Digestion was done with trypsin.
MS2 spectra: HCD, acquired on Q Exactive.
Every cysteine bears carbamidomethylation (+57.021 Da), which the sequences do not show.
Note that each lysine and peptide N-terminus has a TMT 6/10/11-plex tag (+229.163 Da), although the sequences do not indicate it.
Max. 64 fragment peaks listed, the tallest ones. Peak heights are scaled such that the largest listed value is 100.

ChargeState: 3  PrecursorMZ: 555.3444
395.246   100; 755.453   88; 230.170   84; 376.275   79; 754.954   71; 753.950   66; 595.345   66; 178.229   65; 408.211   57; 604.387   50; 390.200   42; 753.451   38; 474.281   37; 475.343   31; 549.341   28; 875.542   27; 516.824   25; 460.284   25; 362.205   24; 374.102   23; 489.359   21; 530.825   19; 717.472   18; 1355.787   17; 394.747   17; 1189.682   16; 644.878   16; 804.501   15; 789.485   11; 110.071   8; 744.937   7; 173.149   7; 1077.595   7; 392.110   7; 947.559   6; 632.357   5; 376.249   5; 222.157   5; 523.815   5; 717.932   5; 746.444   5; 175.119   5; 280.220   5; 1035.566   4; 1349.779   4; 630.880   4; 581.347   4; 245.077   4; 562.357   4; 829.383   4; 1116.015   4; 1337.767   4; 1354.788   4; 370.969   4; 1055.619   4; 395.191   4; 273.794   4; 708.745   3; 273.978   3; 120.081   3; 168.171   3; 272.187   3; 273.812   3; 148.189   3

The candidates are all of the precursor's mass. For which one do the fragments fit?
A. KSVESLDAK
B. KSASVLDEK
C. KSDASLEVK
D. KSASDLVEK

C, sequence KSDASLEVK. Tally of matched b and y ions: 3 for A, 3 for B, 15 for C and 8 for D.

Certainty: high, 99%
What each peak is:
mz,ion
395.246,b3++
230.170,whole tag
376.275,y1
595.345,b7++
604.387,y3
474.281,b5++
475.343,y2
549.341,parent-H2O+++
875.542,y6
530.825,b6++
717.472,y4
1189.682,b7
644.878,b8++
804.501,y5
789.485,b3
1077.595,y8
947.559,b5